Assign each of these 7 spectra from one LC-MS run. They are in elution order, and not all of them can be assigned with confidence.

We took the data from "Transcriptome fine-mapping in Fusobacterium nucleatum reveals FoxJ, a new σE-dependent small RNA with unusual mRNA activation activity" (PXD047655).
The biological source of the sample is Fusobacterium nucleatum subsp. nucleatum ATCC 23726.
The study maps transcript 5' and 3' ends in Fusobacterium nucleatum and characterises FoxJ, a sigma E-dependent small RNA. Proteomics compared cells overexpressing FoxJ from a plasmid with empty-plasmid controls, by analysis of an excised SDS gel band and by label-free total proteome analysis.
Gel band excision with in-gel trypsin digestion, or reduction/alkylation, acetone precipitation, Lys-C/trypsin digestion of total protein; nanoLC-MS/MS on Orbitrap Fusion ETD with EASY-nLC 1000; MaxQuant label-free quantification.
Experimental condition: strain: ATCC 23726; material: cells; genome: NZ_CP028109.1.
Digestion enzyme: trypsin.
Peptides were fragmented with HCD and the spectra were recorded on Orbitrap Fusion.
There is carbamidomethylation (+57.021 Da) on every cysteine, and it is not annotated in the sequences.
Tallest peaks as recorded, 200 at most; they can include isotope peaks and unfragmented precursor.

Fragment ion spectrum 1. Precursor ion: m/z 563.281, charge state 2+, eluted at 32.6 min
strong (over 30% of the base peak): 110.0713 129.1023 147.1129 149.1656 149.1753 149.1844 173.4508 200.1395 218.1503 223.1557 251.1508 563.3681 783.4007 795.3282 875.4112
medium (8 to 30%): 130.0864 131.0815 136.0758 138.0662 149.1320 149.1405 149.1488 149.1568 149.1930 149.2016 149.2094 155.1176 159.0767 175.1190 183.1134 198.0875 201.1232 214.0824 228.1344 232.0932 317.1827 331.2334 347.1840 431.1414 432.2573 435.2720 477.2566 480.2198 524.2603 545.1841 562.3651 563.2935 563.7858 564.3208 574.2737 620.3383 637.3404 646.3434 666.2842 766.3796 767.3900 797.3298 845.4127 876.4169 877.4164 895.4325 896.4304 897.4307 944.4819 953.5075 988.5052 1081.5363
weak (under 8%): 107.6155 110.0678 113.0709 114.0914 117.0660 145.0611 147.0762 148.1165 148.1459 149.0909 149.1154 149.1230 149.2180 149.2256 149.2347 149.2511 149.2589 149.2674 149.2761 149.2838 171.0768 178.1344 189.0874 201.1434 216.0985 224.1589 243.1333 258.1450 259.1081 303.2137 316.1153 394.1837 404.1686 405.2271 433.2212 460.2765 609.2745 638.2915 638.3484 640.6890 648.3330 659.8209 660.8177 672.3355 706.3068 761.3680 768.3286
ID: HINN[+0.9840]GEEIAK - 99%
Fragment assignments: 147.1129 [y1] | 218.1503 [y2] | 331.2334 [y3] | 460.2765 [y4] | 646.3434 [y6] | 761.3680 [y7] | 875.4112 [y8] | 251.1508 [b2] | 480.2198 [b4] | 666.2842 [b6] | 795.3282 [b7] | 129.1023 [y1-H2O] | 130.0864 [y1-NH3] | 200.1395 [y2-H2O] | 201.1232 [y2-NH3] | 347.1840 [b3-H2O] | 223.1557 [a2] | 638.2915 [a6] | 316.1153 [internal GEE] | 431.1414 [internal N[+0.9840]GEE] | 110.0713 [immonium H] | 148.1165 [y1 isotope] | 201.1434 [y2-H2O isotope] | 224.1589 [a2 isotope] | 876.4169 [y8 isotope]

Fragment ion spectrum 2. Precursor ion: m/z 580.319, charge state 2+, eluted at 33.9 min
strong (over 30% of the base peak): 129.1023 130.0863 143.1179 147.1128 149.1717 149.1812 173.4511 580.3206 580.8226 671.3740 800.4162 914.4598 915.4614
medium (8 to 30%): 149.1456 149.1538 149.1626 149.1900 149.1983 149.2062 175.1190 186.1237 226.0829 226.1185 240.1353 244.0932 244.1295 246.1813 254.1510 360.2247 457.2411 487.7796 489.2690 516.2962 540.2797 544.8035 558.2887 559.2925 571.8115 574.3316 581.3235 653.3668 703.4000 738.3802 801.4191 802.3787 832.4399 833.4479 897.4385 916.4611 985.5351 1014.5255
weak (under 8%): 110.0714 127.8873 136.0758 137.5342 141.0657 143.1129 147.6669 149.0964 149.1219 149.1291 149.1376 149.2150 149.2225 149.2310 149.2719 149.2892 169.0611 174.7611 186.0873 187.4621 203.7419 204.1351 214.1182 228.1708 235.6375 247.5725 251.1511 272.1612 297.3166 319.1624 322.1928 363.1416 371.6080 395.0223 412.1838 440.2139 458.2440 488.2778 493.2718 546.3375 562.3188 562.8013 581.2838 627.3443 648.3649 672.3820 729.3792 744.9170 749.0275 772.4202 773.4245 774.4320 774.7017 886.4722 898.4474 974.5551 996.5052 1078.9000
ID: ANK[+14.0157]ETIENVK - 45%; or ANK[+14.0157]ETLENVK - 45%
I/L variants: identical fragment masses.
Fragment assignments for the leading candidate: 147.1128 [y1] | 246.1813 [y2] | 360.2247 [y3] | 489.2690 [y4] | 703.4000 [y6] | 832.4399 [y7] | 974.5551 [y8] | 487.7796 [y8 2+] | 544.8035 [y9 2+] | 186.0873 [b2] | 457.2411 [b4] | 558.2887 [b5] | 671.3740 [b6] | 800.4162 [b7] | 914.4598 [b8] | 129.1023 [y1-H2O] | 130.0863 [y1-NH3] | 228.1708 [y2-H2O] | 169.0611 [b2-NH3] | 440.2139 [b4-NH3] | 540.2797 [b5-H2O] | 653.3668 [b6-H2O] | 897.4385 [b8-NH3] | 996.5052 [b9-NH3] | 772.4202 [a7] | 571.8115 [precursor-NH3 2+] | 580.3206 [precursor 2+] | 458.2440 [b4 isotope] | 488.2778 [y8 2+ isotope] | 559.2925 [b5 isotope] | 580.8226 [precursor 2+ isotope] | 581.3235 [precursor 2+ 2nd isotope] | 672.3820 [b6 isotope] | 801.4191 [b7 isotope] | 833.4479 [y7 isotope] | 898.4474 [b8-NH3 isotope] | 915.4614 [b8 isotope] | 916.4611 [b8 2nd isotope]

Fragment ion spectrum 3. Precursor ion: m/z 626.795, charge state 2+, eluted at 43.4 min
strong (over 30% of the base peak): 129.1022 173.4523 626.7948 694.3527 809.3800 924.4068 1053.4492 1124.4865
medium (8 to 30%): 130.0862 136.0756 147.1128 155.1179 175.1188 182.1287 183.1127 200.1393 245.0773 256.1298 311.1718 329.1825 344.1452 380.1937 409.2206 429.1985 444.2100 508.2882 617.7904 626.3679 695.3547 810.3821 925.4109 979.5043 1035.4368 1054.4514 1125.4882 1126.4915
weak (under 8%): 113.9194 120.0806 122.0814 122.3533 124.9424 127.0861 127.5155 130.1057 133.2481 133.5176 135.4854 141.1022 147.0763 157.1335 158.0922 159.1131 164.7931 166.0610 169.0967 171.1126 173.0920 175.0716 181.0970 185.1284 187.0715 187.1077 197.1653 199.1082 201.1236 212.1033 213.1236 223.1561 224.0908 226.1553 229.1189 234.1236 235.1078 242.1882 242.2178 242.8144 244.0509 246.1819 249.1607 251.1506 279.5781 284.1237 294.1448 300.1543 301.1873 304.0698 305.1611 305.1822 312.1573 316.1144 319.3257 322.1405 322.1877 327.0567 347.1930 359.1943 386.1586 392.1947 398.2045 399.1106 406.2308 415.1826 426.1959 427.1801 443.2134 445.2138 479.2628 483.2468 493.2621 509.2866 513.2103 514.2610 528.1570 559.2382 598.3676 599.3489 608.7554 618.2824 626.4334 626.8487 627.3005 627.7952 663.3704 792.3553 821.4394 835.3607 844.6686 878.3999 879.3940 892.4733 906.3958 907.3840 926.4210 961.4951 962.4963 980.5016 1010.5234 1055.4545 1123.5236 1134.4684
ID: KAEN[+0.9840]DGEVSFR - 99%
Fragment assignments: 175.1188 [y1] | 322.1877 [y2] | 409.2206 [y3] | 508.2882 [y4] | 694.3527 [y6] | 809.3800 [y7] | 924.4068 [y8] | 1053.4492 [y9] | 1124.4865 [y10] | 200.1393 [b2] | 329.1825 [b3] | 444.2100 [b4] | 559.2382 [b5] | 158.0922 [y1-NH3] | 305.1611 [y2-NH3] | 392.1947 [y3-NH3] | 792.3553 [y7-NH3] | 906.3958 [y8-H2O] | 907.3840 [y8-NH3] | 1035.4368 [y9-H2O] | 182.1287 [b2-H2O] | 183.1127 [b2-NH3] | 311.1718 [b3-H2O] | 312.1573 [b3-NH3] | 426.1959 [b4-H2O] | 427.1801 [b4-NH3] | 301.1873 [a3] | 617.7904 [precursor-H2O 2+] | 618.2824 [precursor-NH3 2+] | 626.7948 [precursor 2+] | 159.1131 [internal VS-CO] | 169.0967 [internal VS-H2O] | 187.0715 [internal GE] | 187.1077 [internal VS] | 201.1236 [internal EV-CO] | 229.1189 [internal EV] | 235.1078 [internal SF] | 245.0773 [internal EN[+0.9840]] | 316.1144 [internal AEN[+0.9840]] | 120.0806 [immonium F] | 445.2138 [b4 isotope] | 509.2866 [y4 isotope] | 627.3005 [precursor 2+ isotope] | 695.3547 [y6 isotope] | 810.3821 [y7 isotope] | 925.4109 [y8 isotope] | 926.4210 [y8 2nd isotope] | 1054.4514 [y9 isotope] | 1055.4545 [y9 2nd isotope] | 1125.4882 [y10 isotope] | 1126.4915 [y10 2nd isotope]

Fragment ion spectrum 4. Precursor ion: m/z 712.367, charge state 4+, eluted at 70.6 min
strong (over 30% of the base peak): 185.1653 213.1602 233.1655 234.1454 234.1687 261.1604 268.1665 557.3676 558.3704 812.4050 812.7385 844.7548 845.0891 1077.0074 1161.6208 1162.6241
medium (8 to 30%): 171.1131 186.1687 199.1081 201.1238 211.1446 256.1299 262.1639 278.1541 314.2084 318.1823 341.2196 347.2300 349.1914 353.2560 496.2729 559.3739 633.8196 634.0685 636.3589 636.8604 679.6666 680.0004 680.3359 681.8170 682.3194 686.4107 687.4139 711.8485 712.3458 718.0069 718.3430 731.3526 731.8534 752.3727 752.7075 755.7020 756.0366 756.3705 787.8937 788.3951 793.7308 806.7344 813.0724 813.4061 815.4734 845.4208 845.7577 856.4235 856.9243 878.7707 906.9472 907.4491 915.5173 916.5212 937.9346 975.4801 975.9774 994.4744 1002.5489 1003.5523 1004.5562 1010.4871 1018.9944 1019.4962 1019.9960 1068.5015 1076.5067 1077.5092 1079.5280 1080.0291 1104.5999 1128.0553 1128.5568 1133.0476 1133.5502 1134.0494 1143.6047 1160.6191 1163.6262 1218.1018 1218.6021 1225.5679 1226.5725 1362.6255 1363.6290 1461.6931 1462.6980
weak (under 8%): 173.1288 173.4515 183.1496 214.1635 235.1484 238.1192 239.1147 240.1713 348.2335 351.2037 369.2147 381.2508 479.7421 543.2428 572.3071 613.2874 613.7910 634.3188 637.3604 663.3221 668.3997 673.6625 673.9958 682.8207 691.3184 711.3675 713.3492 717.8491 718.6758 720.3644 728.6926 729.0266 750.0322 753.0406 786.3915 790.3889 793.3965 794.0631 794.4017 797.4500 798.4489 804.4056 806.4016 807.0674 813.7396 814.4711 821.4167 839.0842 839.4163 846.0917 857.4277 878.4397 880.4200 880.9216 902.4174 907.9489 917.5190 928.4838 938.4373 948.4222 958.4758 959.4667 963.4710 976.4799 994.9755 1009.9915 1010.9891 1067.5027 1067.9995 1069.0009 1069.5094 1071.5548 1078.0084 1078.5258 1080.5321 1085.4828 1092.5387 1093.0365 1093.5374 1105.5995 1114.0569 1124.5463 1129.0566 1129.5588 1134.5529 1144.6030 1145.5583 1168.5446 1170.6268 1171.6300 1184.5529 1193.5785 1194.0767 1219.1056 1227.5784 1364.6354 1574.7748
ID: LVTPGLIDSHTHLVHGGSRENEFAMK selected as M+1 - 99%
Fragment assignments: 278.1541 [y2] | 349.1914 [y3] | 1168.5446 [y10] | 1225.5679 [y11] | 613.2874 [y11 2+] | 1362.6255 [y12] | 681.8170 [y12 2+] | 1461.6931 [y13] | 731.3526 [y13 2+] | 1574.7748 [y14] | 787.8937 [y14 2+] | 856.4235 [y15 2+] | 906.9472 [y16 2+] | 975.4801 [y17 2+] | 1018.9944 [y18 2+] | 679.6666 [y18 3+] | 1076.5067 [y19 2+] | 718.0069 [y19 3+] | 1133.0476 [y20 2+] | 755.7020 [y20 3+] | 793.3965 [y21 3+] | 1218.1018 [y22 2+] | 812.4050 [y22 3+] | 844.7548 [y23 3+] | 633.8196 [y23 4+] | 878.4397 [y24 3+] | 213.1602 [b2] | 314.2084 [b3] | 1009.9915 [y18-H2O 2+] | 1010.4871 [y18-NH3 2+] | 1067.5027 [y19-H2O 2+] | 185.1653 [a2] | 171.1131 [internal GL] | 173.1288 [internal VT-CO] | 199.1081 [internal TP] | 201.1238 [internal VT] | 238.1192 [internal TPG-H2O] | 239.1147 [internal HT] | 256.1299 [internal TPG] | 268.1665 [internal PGL] | 369.2147 [internal TPGL] | 381.2508 [internal PGLI] | 186.1687 [a2 isotope] | 214.1635 [b2 isotope] | 613.7910 [y11 2+ isotope] | 634.0685 [y23 4+ isotope] | 634.3188 [y23 4+ 2nd isotope] | 680.0004 [y18 3+ isotope] | 680.3359 [y18 3+ 2nd isotope] | 682.3194 [y12 2+ isotope] | 682.8207 [y12 2+ 2nd isotope] | 718.3430 [y19 3+ isotope] | 718.6758 [y19 3+ 2nd isotope] | 731.8534 [y13 2+ isotope] | 756.0366 [y20 3+ isotope] | 756.3705 [y20 3+ 2nd isotope] | 788.3951 [y14 2+ isotope] | 793.7308 [y21 3+ isotope] | 794.0631 [y21 3+ 2nd isotope] | 794.4017 [y21 3+ 3rd isotope] | 812.7385 [y22 3+ isotope] | 813.0724 [y22 3+ 2nd isotope] | 813.4061 [y22 3+ 3rd isotope] | 845.0891 [y23 3+ isotope] | 845.4208 [y23 3+ 2nd isotope] | 845.7577 [y23 3+ 3rd isotope] | 856.9243 [y15 2+ isotope] | 857.4277 [y15 2+ 2nd isotope] | 878.7707 [y24 3+ isotope] | 907.4491 [y16 2+ isotope] | 907.9489 [y16 2+ 2nd isotope] | 975.9774 [y17 2+ isotope] | 976.4799 [y17 2+ 2nd isotope] | 1010.9891 [y18-NH3 2+ isotope] | 1019.4962 [y18 2+ isotope] | 1019.9960 [y18 2+ 2nd isotope] | 1067.9995 [y19-H2O 2+ isotope] | 1068.5015 [y19-H2O 2+ 2nd isotope] | 1069.0009 [y19-H2O 2+ 3rd isotope] | 1077.0074 [y19 2+ isotope] | 1077.5092 [y19 2+ 2nd isotope] | 1078.0084 [y19 2+ 3rd isotope] | 1133.5502 [y20 2+ isotope] | 1134.0494 [y20 2+ 2nd isotope] | 1134.5529 [y20 2+ 3rd isotope] | 1218.6021 [y22 2+ isotope] | 1219.1056 [y22 2+ 2nd isotope] | 1226.5725 [y11 isotope] | 1227.5784 [y11 2nd isotope] | 1363.6290 [y12 isotope] | 1364.6354 [y12 2nd isotope] | 1462.6980 [y13 isotope]

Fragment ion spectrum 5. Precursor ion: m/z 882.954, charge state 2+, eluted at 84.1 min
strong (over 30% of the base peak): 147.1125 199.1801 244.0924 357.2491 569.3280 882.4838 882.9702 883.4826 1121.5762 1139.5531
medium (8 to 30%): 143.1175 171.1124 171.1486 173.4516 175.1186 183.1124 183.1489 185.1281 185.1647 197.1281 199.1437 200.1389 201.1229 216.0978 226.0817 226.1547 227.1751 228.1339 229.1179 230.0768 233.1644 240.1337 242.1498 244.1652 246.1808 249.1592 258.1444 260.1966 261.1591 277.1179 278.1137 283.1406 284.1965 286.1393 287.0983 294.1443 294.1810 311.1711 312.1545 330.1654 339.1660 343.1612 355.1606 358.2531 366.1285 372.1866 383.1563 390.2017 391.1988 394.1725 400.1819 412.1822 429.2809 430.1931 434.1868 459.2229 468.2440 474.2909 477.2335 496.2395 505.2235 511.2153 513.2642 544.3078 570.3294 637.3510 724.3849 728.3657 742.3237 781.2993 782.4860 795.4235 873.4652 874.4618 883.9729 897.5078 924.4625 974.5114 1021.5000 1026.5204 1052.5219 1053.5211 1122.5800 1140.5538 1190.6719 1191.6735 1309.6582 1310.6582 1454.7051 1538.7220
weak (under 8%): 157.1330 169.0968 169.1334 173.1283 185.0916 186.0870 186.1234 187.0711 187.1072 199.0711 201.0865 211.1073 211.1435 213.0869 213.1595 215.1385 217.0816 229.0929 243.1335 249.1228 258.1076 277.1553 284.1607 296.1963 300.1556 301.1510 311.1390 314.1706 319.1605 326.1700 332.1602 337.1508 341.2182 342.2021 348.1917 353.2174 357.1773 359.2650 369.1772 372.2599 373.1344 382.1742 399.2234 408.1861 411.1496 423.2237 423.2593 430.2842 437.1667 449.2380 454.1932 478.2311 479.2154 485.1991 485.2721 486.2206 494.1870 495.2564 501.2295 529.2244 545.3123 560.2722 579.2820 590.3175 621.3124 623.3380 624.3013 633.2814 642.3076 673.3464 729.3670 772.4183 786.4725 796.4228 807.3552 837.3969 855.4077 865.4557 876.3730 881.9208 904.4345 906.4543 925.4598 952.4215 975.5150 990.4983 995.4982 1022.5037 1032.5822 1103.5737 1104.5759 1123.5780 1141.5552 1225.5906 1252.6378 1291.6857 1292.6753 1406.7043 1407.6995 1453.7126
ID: IIN[+0.9840]NGLSGAEASYDLVK - 50%; or IINN[+0.9840]GLSGAEASYDLVK - 50%
The peaks do not settle the modification site.
Fragment assignments for the leading candidate: 147.1125 [y1] | 246.1808 [y2] | 359.2650 [y3] | 474.2909 [y4] | 637.3510 [y5] | 724.3849 [y6] | 795.4235 [y7] | 924.4625 [y8] | 995.4982 [y9] | 1052.5219 [y10] | 1139.5531 [y11] | 1252.6378 [y12] | 1309.6582 [y13] | 1538.7220 [y15] | 227.1751 [b2] | 342.2021 [b3] | 513.2642 [b5] | 906.4543 [y8-H2O] | 495.2564 [b5-H2O] | 496.2395 [b5-NH3] | 199.1801 [a2] | 485.2721 [a5] | 216.0978 [internal SGA] | 240.1337 [internal GLS-H2O] | 258.1076 [internal GAE] | 258.1444 [internal GLS] | 287.0983 [internal N[+0.9840]NG] | 343.1612 [internal IN[+0.9840]N] | 366.1285 [internal SYD] | 372.1866 [internal NGLS] | 400.1819 [internal IN[+0.9840]NG] | 437.1667 [internal ASYD] | 479.2154 [internal SYDL] | 796.4228 [y7 isotope] | 925.4598 [y8 isotope] | 1053.5211 [y10 isotope] | 1140.5538 [y11 isotope] | 1141.5552 [y11 2nd isotope] | 1310.6582 [y13 isotope]

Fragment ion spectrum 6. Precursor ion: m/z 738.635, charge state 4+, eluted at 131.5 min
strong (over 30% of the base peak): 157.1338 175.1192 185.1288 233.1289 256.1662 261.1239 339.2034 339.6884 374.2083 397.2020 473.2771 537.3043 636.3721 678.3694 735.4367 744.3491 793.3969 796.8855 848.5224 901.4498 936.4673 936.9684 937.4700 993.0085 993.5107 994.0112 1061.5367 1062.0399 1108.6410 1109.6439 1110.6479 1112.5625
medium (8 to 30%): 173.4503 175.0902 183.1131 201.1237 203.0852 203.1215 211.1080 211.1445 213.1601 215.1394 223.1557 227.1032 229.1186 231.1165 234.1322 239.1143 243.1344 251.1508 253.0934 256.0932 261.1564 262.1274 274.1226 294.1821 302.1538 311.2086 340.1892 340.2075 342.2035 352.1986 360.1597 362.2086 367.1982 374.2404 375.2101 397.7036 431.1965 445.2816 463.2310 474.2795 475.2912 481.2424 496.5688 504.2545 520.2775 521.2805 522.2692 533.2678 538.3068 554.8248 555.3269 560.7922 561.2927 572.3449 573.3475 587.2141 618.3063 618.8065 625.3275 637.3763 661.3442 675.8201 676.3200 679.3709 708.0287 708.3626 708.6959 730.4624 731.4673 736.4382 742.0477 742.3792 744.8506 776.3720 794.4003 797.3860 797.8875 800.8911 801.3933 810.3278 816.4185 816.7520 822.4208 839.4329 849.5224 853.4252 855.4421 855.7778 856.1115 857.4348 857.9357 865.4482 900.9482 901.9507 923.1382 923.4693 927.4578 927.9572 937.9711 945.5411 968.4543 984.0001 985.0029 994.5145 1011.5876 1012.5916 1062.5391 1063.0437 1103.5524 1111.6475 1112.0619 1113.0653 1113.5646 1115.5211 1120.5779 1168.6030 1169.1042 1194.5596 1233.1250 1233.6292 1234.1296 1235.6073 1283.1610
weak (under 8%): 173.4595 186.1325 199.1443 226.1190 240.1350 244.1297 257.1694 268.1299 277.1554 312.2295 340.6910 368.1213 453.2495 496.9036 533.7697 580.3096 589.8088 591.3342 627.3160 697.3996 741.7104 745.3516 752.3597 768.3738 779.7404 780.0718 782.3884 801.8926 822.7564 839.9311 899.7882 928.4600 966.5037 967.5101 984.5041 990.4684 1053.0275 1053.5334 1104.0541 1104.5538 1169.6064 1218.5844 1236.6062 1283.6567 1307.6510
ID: LAAMVELTHLASLIHDDIVDDSPYRR selected as M+1 - 99%
Fragment assignments: 175.1192 [y1] | 591.3342 [y4] | 678.3694 [y5] | 339.6884 [y5 2+] | 793.3969 [y6] | 397.2020 [y6 2+] | 504.2545 [y8 2+] | 1120.5779 [y9] | 560.7922 [y9 2+] | 1235.6073 [y10] | 618.3063 [y10 2+] | 675.8201 [y11 2+] | 744.3491 [y12 2+] | 496.5688 [y12 3+] | 800.8911 [y13 2+] | 857.4348 [y14 2+] | 900.9482 [y15 2+] | 936.4673 [y16 2+] | 993.0085 [y17 2+] | 1061.5367 [y18 2+] | 708.0287 [y18 3+] | 1112.0619 [y19 2+] | 741.7104 [y19 3+] | 1168.6030 [y20 2+] | 1233.1250 [y21 2+] | 822.4208 [y21 3+] | 855.4421 [y22 3+] | 185.1288 [b2] | 256.1662 [b3] | 966.5037 [b9] | 661.3442 [y5-NH3] | 776.3720 [y6-NH3] | 990.4684 [y8-NH3] | 1103.5524 [y9-NH3] | 1218.5844 [y10-NH3] | 927.4578 [y16-H2O 2+] | 984.0001 [y17-H2O 2+] | 1053.0275 [y18-NH3 2+] | 157.1338 [a2] | 274.1226 [internal AAM] | 302.1538 [internal AMV] | 342.2035 [internal VEL] | 352.1986 [internal LTH] | 360.1597 [internal MVE] | 368.1213 [internal HDD] | 431.1965 [internal AMVE] | 481.2424 [internal ELTH] | 186.1325 [b2 isotope] | 257.1694 [b3 isotope] | 340.1892 [y5 2+ isotope] | 340.6910 [y5 2+ 2nd isotope] | 397.7036 [y6 2+ isotope] | 496.9036 [y12 3+ isotope] | 561.2927 [y9 2+ isotope] | 618.8065 [y10 2+ isotope] | 676.3200 [y11 2+ isotope] | 679.3709 [y5 isotope] | 708.3626 [y18 3+ isotope] | 708.6959 [y18 3+ 2nd isotope] | 742.0477 [y19 3+ isotope] | 742.3792 [y19 3+ 2nd isotope] | 744.8506 [y12 2+ isotope] | 745.3516 [y12 2+ 2nd isotope] | 794.4003 [y6 isotope] | 801.3933 [y13 2+ isotope] | 801.8926 [y13 2+ 2nd isotope] | 822.7564 [y21 3+ isotope] | 855.7778 [y22 3+ isotope] | 856.1115 [y22 3+ 2nd isotope] | 857.9357 [y14 2+ isotope] | 901.4498 [y15 2+ isotope] | 901.9507 [y15 2+ 2nd isotope] | 927.9572 [y16-H2O 2+ isotope] | 928.4600 [y16-H2O 2+ 2nd isotope] | 936.9684 [y16 2+ isotope] | 937.4700 [y16 2+ 2nd isotope] | 937.9711 [y16 2+ 3rd isotope] | 967.5101 [b9 isotope] | 984.5041 [y17-H2O 2+ isotope] | 985.0029 [y17-H2O 2+ 2nd isotope] | 993.5107 [y17 2+ isotope] | 994.0112 [y17 2+ 2nd isotope] | 994.5145 [y17 2+ 3rd isotope] | 1053.5334 [y18-NH3 2+ isotope] | 1062.0399 [y18 2+ isotope] | 1062.5391 [y18 2+ 2nd isotope] | 1063.0437 [y18 2+ 3rd isotope] | 1104.5538 [y9-NH3 isotope] | 1112.5625 [y19 2+ isotope] | 1113.0653 [y19 2+ 2nd isotope] | 1113.5646 [y19 2+ 3rd isotope] | 1169.1042 [y20 2+ isotope] | 1169.6064 [y20 2+ 2nd isotope] | 1233.6292 [y21 2+ isotope] | 1234.1296 [y21 2+ 2nd isotope] | 1236.6062 [y10 isotope]

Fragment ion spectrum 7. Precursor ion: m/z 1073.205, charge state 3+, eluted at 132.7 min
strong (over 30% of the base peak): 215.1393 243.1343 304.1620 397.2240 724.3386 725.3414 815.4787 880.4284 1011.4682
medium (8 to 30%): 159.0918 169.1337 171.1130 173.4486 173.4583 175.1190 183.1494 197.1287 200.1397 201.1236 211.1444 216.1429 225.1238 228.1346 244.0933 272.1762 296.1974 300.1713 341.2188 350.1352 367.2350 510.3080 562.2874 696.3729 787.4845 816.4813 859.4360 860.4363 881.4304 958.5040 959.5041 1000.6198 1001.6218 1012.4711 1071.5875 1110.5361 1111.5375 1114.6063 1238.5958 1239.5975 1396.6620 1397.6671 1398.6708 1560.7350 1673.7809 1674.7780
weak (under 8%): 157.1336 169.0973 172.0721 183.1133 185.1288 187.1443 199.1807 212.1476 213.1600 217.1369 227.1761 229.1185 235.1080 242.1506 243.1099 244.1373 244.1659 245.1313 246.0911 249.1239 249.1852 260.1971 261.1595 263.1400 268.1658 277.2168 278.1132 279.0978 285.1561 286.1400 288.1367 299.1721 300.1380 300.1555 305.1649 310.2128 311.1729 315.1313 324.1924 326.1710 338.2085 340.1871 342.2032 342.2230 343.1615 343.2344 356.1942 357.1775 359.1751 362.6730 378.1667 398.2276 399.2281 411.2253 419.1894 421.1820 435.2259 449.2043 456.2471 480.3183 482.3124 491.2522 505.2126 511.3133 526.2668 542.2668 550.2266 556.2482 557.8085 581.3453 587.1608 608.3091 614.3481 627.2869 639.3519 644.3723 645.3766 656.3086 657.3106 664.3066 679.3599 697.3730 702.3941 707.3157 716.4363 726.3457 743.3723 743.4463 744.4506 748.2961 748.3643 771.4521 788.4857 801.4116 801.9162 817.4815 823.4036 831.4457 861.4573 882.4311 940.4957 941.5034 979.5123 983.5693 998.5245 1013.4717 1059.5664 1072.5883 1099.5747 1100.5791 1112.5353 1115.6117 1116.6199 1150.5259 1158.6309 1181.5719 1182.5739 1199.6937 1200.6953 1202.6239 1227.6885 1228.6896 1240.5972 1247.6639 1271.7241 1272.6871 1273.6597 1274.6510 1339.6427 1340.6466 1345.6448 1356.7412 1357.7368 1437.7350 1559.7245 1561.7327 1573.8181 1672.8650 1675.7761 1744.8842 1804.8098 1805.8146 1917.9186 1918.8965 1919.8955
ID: EIVPLWIADYVLMNYGTGAVMGVPAHDER selected as M+1 - 99%
Fragment assignments: 175.1190 [y1] | 304.1620 [y2] | 419.1894 [y3] | 556.2482 [y4] | 627.2869 [y5] | 724.3386 [y6] | 362.6730 [y6 2+] | 823.4036 [y7] | 880.4284 [y8] | 1011.4682 [y9] | 1110.5361 [y10] | 1181.5719 [y11] | 1238.5958 [y12] | 1339.6427 [y13] | 1396.6620 [y14] | 1559.7245 [y15] | 1673.7809 [y16] | 1804.8098 [y17] | 243.1343 [b2] | 342.2032 [b3] | 707.3157 [y6-NH3] | 225.1238 [b2-H2O] | 324.1924 [b3-H2O] | 215.1393 [a2] | 157.1336 [internal IA-CO] | 169.0973 [internal PA] | 169.1337 [internal VP-CO] | 171.1130 [internal AV] | 183.1494 [internal PL-CO] | 185.1288 [internal IA] | 197.1287 [internal VP] | 211.1444 [internal PL] | 213.1600 [internal IV] | 217.1369 [internal LM-CO] | 228.1346 [internal GAV] | 245.1313 [internal LM] | 246.0911 [internal MN] | 263.1400 [internal YV] | 268.1658 [internal VPA] | 272.1762 [internal LW-CO] | 278.1132 [internal NY] | 279.0978 [internal DY] | 288.1367 [internal VMG] | 300.1555 [internal IAD] | 300.1713 [internal LW] | 310.2128 [internal IVP] | 350.1352 [internal ADY] | 359.1751 [internal LMN] | 378.1667 [internal DYV] | 397.2240 [internal PLW] | 421.1820 [internal PAHD] | 449.2043 [internal ADYV] | 491.2522 [internal DYVL] | 510.3080 [internal PLWI] | 550.2266 [internal PAHDE] | 581.3453 [internal PLWIA] | 696.3729 [internal PLWIAD] | 159.0918 [immonium W] | 212.1476 [internal PL isotope] | 216.1429 [a2 isotope] | 244.1373 [b2 isotope] | 305.1649 [y2 isotope] | 398.2276 [internal PLW isotope] | 511.3133 [internal PLWI isotope] | 697.3730 [internal PLWIAD isotope] | 725.3414 [y6 isotope] | 726.3457 [y6 2nd isotope] | 881.4304 [y8 isotope] | 882.4311 [y8 2nd isotope] | 1012.4711 [y9 isotope] | 1013.4717 [y9 2nd isotope] | 1111.5375 [y10 isotope] | 1112.5353 [y10 2nd isotope] | 1182.5739 [y11 isotope] | 1239.5975 [y12 isotope] | 1240.5972 [y12 2nd isotope] | 1340.6466 [y13 isotope] | 1397.6671 [y14 isotope] | 1398.6708 [y14 2nd isotope] | 1560.7350 [y15 isotope] | 1561.7327 [y15 2nd isotope] | 1674.7780 [y16 isotope] | 1675.7761 [y16 2nd isotope] | 1805.8146 [y17 isotope]